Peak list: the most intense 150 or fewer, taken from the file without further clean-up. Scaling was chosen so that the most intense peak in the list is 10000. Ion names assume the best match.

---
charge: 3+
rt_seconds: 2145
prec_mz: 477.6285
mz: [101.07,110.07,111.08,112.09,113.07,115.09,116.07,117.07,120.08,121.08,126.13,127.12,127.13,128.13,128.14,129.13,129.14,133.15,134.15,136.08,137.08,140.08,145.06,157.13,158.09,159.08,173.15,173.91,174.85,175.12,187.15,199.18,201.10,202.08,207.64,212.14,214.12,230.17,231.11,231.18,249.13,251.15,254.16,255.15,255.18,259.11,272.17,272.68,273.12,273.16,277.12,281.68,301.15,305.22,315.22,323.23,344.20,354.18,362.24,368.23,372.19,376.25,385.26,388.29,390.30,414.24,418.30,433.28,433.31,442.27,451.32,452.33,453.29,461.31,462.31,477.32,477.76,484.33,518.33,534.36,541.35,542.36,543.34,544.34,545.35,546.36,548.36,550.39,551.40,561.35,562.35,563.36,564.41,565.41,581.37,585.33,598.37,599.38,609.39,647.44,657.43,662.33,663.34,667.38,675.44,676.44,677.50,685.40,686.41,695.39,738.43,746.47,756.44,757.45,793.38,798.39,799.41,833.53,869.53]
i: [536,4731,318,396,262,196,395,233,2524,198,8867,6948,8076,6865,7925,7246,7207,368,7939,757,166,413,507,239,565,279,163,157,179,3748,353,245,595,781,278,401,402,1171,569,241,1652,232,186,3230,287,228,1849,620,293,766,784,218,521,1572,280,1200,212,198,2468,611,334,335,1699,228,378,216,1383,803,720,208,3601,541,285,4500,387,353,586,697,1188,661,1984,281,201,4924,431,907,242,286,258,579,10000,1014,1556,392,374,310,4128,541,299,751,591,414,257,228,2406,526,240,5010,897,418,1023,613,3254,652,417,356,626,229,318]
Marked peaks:
y1 +R 175.12
y2 +P 272.17
y3 +L 385.26
y4 +V 484.33
y5 +G 541.35
y6 +G 598.37
y7 +S 685.40
y8 +A 756.44
y9 +I 869.53
b1 +[+304.2071]-G 362.24
b2 +V 461.31
b3 +T 562.35
b4 +I 675.44
b5 +A 746.47
y1-NH3 158.09
y2-NH3 255.15
y3-NH3 368.23
y8-H2O 738.43
b3-H2O 544.34
b4-H2O 657.43
a2 433.31
a3 534.36
a4 647.44
int SG-CO 117.07
int SG 145.06
int AS 159.08
int SGG 202.08
int GGV 214.12
int ASGG 273.12
int SGGV 301.15
imm R-NH3 112.09
cleaved tag 305.22
reporter 126.13
reporter 127.12
reporter 127.13
reporter 128.13
reporter 128.14
reporter 129.13
reporter 129.14
reporter 133.15
reporter 134.15
b2 isotope 462.31
y5 isotope 542.36
b3-H2O isotope 545.35
b3 isotope 563.36
y6 isotope 599.38
b4 isotope 676.44
y7 isotope 686.41
y8 isotope 757.45
Putative IDs:
  [+304.2071]-GVTIASGGVLPR | 99%
Mods: a TMTpro tag on the N-terminus
Calculated monoisotopic mass: 1429.8578 Da
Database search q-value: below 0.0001

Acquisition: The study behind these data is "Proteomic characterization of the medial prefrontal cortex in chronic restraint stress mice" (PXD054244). Species sampled: Mus musculus. Digestion of the proteins employed trypsin. Acquisition instrument: Orbitrap Fusion Lumos.